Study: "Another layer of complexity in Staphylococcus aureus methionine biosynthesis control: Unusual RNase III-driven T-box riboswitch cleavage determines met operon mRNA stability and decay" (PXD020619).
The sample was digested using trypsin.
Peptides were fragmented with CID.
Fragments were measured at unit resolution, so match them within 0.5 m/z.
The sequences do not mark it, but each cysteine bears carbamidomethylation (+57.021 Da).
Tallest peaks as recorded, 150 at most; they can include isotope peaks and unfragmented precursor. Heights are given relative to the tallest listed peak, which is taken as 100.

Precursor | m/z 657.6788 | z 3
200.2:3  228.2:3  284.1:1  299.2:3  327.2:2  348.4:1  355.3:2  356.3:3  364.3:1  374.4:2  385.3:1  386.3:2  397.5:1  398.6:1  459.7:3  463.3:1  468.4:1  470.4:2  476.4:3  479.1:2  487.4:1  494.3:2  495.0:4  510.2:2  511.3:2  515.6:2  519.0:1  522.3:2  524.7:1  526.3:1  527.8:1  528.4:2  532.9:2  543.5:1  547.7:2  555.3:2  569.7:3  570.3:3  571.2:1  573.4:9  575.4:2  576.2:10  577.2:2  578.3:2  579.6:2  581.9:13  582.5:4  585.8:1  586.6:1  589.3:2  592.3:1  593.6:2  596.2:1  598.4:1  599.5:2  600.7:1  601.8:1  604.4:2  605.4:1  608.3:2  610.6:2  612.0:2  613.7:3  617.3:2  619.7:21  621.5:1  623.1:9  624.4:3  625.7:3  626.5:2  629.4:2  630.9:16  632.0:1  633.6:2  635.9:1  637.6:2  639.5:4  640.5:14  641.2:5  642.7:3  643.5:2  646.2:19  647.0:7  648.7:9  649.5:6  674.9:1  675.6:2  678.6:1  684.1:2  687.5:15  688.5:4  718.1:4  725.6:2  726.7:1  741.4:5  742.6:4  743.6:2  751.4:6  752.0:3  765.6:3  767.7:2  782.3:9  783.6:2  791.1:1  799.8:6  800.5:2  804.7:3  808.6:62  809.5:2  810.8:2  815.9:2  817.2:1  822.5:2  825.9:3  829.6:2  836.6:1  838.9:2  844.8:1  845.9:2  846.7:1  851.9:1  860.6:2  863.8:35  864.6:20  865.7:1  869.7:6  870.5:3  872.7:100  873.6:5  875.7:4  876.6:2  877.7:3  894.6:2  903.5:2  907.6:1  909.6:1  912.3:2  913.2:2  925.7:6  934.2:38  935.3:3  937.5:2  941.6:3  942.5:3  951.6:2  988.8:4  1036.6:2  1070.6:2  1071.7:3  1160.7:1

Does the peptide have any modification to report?
Yes. What should be reported: a heavy SILAC label on K10 and a heavy SILAC label on K16.

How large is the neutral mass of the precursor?
Mass (neutral) 1970.015 Da, computed as (m/z − 1.00728) × 3.

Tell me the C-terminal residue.
K, lysine.

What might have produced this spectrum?
1) NLQNQIDNLK[+8.0142]QQEQNK[+8.0142] (confidence 0.99)

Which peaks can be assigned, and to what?
y14++ 872.7, y13++ 808.6, y15+++ 619.7, y10++ 630.9, y11++ 687.5, y9++ 573.4, y6+ 782.3, y12++ 751.4, a2+ 200.2, b2+ 228.2

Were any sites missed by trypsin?
There are none.

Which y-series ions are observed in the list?
y6, y9, y10, y11, y12, y13, y14 and y15.

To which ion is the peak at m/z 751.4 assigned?
The signal at m/z 751.4 corresponds to y12++, namely the last 12 residues (QIDNLKQQEQNK), charge 2+.